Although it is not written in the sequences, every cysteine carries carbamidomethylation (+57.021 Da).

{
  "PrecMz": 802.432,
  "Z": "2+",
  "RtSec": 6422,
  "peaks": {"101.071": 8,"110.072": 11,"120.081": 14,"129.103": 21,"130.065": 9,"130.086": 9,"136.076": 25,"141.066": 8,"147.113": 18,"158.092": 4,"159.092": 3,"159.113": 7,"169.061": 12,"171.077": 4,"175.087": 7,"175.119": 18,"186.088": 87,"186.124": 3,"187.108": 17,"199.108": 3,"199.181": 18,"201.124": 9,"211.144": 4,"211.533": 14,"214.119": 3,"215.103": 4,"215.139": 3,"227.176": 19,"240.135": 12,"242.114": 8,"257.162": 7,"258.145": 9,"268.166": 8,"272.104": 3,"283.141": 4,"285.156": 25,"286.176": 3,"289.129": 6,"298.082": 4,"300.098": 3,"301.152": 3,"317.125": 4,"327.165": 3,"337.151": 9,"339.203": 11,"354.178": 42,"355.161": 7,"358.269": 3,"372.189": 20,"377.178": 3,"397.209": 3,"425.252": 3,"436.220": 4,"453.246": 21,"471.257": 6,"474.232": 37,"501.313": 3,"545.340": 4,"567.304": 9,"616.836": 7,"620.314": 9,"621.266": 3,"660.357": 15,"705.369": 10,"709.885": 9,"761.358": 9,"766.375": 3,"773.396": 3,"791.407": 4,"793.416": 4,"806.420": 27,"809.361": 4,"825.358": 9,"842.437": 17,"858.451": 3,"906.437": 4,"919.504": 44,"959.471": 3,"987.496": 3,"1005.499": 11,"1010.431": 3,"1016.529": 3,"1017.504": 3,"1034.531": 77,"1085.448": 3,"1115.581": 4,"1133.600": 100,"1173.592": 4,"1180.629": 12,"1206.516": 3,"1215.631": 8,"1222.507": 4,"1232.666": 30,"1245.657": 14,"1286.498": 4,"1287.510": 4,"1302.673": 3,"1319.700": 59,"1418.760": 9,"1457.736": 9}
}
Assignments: y1 at 147.113 | y4 at 545.340 | y5 at 705.369 | y6 at 806.420 | y7 at 919.504 | y8 at 1034.531 | y9 at 1133.600 | y9++ at 567.304 | y10 at 1232.666 | y10++ at 616.836 | y11 at 1319.700 | y11++ at 660.357 | y12 at 1418.760 | y12++ at 709.885 | b2 at 186.088 | b3 at 285.156 | b4 at 372.189 | b5 at 471.257 | b13 at 1457.736 | y1-H2O at 129.103 | y1-NH3 at 130.086 | y2-H2O at 258.145 | y8-H2O at 1016.529 | y8-NH3 at 1017.504 | y9-H2O at 1115.581 | y11-NH3 at 1302.673 | b2-NH3 at 169.061 | b4-H2O at 354.178 | b4-NH3 at 355.161 | b5-H2O at 453.246 | a2 at 158.092 | a3 at 257.162 | precursor-H2O++ at 793.416 | int VS-CO at 159.113 | int NV-CO at 186.124 | int VS at 187.108 | int NV at 214.119 | int VD at 215.103 | int LT at 215.139 | int VSV-H2O at 268.166 | int NVS-H2O at 283.141 | int VSV at 286.176 | int NVS at 301.152
Candidate peptides:
* ANVSVVDLTCRLEK (prob. 99%)
PTMs: only the fixed ones; Elemental formula: C67H118N20O23S; Theoretical neutral mass: 1602.8399 Da; Share of listed intensity explained: 64%; Protein match: Glyceraldehyde-3-phosphate dehydrogenase (GAPDH, P04406); Residues: 238-251; Protein's organism: Homo sapiens; Precursor neutral mass: 1602.849 Da; Residues whose order the peaks leave open: A1-N2, R11-E13

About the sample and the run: Species of origin: Homo sapiens. Sample details: material: stimulated saliva; extract: LysC and trypsin digest; method: nano-LC C18 reversed phase, Q Exactive HF, top12 DDA HCD. Fragment ions were generated by HCD.